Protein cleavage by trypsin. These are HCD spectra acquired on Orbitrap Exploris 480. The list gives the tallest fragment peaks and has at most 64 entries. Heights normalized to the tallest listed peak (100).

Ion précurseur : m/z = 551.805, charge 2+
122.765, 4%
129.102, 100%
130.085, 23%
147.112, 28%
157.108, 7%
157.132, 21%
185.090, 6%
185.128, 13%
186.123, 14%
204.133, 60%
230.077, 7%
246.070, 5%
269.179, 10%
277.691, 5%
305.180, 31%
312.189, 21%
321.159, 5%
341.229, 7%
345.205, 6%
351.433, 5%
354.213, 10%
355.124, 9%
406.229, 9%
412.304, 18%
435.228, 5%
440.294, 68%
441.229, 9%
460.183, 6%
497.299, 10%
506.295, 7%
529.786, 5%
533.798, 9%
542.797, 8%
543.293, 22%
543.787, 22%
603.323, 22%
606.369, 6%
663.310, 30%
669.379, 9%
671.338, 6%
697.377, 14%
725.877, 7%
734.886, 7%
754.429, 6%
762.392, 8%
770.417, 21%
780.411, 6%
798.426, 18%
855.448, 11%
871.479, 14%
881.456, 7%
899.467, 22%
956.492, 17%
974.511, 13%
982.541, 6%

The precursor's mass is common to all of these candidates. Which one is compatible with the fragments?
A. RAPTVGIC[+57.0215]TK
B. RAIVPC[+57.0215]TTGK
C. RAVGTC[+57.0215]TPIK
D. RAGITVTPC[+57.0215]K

B

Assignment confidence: almost certain
Peak identities: y1-H2O+ at 129.102 | y1-NH3+ at 130.085 | y1+ at 147.112 | AI-CO internal at 157.132 | AI internal at 185.128 | y2-H2O+ at 186.123 | y2+ at 204.133 | b5++ at 269.179 | y3+ at 305.180 | b3+ at 341.229 | y4+ at 406.229 | a4+ at 412.304 | b4+ at 440.294 | b8-H2O++ at 441.229 | PC[+57.0215]TT internal at 460.183 | precursor-H2O++ at 542.797 | precursor-NH3++ at 543.293 | y6+ at 663.310 | a6+ at 669.379 | b6+ at 697.377 | b7-H2O+ at 780.411 | b7+ at 798.426 | a8+ at 871.479 | b8-H2O+ at 881.456 | b8+ at 899.467 | b9+ at 956.492